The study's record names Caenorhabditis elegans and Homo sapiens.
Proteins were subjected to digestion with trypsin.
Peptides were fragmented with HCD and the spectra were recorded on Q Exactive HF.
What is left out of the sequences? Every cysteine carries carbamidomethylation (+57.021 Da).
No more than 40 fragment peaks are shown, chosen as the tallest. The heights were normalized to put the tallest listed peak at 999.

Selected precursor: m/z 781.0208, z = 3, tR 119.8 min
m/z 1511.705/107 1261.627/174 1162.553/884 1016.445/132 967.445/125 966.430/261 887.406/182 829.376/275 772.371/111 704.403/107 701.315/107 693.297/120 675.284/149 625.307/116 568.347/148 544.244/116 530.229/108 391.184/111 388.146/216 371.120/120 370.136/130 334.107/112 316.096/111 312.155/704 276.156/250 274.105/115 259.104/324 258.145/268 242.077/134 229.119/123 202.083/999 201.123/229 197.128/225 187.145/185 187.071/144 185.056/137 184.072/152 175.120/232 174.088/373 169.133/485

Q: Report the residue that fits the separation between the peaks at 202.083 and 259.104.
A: Observed difference: 57.021. Matching residue: glycine (G). Residue mass: 57.021.

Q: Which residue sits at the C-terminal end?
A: Lysine, K.

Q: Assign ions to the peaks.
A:
y2	276.156
y3	391.184
y5	701.315
y7	829.376
y8	966.430
y10	1162.553
y11	1261.627
y13	1511.705
b2	202.083
b3	259.104
b4	388.146
y2-H2O	258.145
b2-H2O	184.072
b2-NH3	185.056
b3-NH3	242.077
b4-H2O	370.136
b4-NH3	371.120
a2	174.088
internal PV-CO	169.133
internal GE	187.071
internal PV	197.128
internal SGE	274.105
internal PVD	312.155
internal DMS-H2O	316.096
internal DMS	334.107
internal PVDMS	530.229
internal PVHGAY	625.307

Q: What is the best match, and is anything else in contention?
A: NSGEPVDMSYVPVHGAYFDEK - 99%

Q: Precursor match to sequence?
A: m/z (calc) = 781.0196; error = +1.6 ppm.

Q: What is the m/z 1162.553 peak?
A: The ion y10 accounts for m/z 1162.553: the last 10 residues (PVHGAYFDEK), charge 1+.

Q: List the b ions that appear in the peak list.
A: b2, b3 and b4.